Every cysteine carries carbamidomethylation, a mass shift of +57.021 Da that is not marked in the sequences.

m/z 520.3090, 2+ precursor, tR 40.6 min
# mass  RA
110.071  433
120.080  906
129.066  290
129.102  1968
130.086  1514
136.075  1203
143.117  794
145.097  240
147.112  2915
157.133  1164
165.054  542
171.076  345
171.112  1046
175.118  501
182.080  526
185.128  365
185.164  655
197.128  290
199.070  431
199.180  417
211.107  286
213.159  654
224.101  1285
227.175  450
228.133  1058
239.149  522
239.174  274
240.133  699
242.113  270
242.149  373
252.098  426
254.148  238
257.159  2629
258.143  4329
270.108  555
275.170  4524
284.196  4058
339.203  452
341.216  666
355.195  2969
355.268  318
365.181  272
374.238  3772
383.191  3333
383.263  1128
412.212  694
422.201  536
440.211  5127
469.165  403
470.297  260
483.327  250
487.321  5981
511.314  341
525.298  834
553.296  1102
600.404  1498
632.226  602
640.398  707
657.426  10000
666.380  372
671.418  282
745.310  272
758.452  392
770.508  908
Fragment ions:
* 129.10 = y1-H2O
* 130.09 = y1-NH3
* 143.12 = int. LG-CO
* 147.11 = y1
* 157.13 = int. AL-CO
* 171.08 = a2
* 171.11 = int. LG
* 185.13 = int. AL
* 185.16 = int. LV-CO
* 199.07 = b2
* 199.18 = int. IL-CO
* 213.16 = int. LV
* 227.18 = int. IL
* 228.13 = int. VQ
* 242.11 = a3
* 242.15 = int. ALG
* 252.10 = b3-H2O
* 254.15 = int. S(-h2o)AL
* 257.16 = y2-H2O
* 258.14 = y2-NH3
* 270.11 = b3
* 275.17 = y2
* 284.20 = int. LGI
* 341.22 = int. LVQ
* 355.20 = a4
* 365.18 = b4-H2O
* 374.24 = y3
* 383.19 = b4
* 383.26 = int. GILV
* 422.20 = b5-H2O
* 440.21 = b5
* 470.30 = y4-NH3
* 487.32 = y4
* 525.30 = a6
* 553.30 = b6
* 600.40 = y5
* 640.40 = y6-NH3
* 657.43 = y6
* 666.38 = b7
* 770.51 = y7
Possible peptides:
* ES(-h2o)ALGILVQK (prob. 0.50)
* E(-h2o)SALGILVQK (prob. 0.35)
These differ only in where the modification sits.

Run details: Digested with trypsin. Data were collected with HCD fragmentation on Orbitrap Exploris 480.